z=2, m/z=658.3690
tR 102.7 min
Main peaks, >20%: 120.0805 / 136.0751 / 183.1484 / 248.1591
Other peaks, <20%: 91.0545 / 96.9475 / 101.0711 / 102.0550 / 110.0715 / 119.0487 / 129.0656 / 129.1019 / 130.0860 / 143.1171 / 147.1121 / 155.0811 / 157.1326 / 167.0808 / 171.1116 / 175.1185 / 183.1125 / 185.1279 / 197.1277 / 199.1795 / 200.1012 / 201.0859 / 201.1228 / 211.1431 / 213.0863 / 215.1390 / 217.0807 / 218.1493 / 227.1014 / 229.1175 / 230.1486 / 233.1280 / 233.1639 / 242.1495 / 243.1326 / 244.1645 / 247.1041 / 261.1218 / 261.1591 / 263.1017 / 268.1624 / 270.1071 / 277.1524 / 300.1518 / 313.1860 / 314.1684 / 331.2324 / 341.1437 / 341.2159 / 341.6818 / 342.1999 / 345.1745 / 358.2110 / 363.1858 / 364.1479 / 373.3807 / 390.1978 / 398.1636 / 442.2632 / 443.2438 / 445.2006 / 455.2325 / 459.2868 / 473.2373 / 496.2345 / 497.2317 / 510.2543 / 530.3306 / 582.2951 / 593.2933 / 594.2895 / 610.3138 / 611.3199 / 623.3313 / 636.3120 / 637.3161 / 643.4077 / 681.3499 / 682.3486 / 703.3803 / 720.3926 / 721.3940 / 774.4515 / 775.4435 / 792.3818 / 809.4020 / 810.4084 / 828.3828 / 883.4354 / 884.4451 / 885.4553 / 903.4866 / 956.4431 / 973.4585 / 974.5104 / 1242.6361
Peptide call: LDLAEMLAQLAK (good, 90%)
Monoisotopic mass: 1314.7217 Da
Precursor mass error: +1.3 ppm
Bond coverage: 10 of 11
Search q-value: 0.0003
Taxon: Nitrospira moscoviensis
Precursor neutral mass: 1314.723 Da
Residues whose order the peaks leave open: L1-D2
Fragment assignments:
| m/z | ion |
|---|---|
| 147.1121 | y1 |
| 218.1493 | y2 |
| 331.2324 | y3 |
| 459.2868 | y4 |
| 530.3306 | y5 |
| 643.4077 | y6 |
| 774.4515 | y7 |
| 903.4866 | y8 |
| 229.1175 | b2 |
| 342.1999 | b3 |
| 129.1019 | y1-H2O |
| 130.0860 | y1-NH3 |
| 442.2632 | y4-NH3 |
| 443.2438 | y8-H2O 2+ |
| 201.1228 | a2 |
| 101.0711 | imm Q |
| 102.0550 | imm E |

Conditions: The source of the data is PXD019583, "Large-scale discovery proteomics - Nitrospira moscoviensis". Biological source: Nitrospira moscoviensis. Conditions of this sample: run type: fraction series; strain: M-1; genome: NZ_CP011801.1; material: cells; medium: NOB mineral salts medium with nitrite; setting: membrane bioreactor, steady state; extract: soluble protein fraction, high pH reversed-phase fractionated; fraction: high pH fraction 7. Proteins were digested with trypsin. Acquisition was done on Q Exactive.